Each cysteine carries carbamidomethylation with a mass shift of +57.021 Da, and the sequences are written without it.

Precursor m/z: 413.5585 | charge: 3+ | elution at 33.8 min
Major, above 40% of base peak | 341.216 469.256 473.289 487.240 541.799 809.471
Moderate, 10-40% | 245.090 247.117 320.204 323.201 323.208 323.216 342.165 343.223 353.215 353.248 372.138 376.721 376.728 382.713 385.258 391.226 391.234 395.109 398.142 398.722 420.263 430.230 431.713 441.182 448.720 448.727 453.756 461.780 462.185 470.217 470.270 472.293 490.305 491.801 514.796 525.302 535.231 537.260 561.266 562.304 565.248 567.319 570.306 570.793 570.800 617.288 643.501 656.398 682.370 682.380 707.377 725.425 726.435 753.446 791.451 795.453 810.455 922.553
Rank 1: VGCIGPWKPPK
Confidence in the match: 0.99
Alternative assignments: none in contention
Elemental formula: C58H91N15O13S | Monoisotopic mass: 1237.6641 Da | Mass error: -8.4 ppm | Cleavages seen: 6 of 10 | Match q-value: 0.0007 | Taxon: Candidatus Lokiarchaeum | Observed mass: 1237.654 Da
Peak labels:
y3-H2O: 323.208
y3: 341.216
y6^2: 376.728
y8^2: 461.780
internal GPWK: 469.256
b5: 487.240
y9^2: 541.799
y10^2: 570.306
y7: 809.471
y8: 922.553

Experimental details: Sample from Candidatus Lokiarchaeum ossiferum. The proteins underwent trypsin digestion. Instrument | timsTOF HT.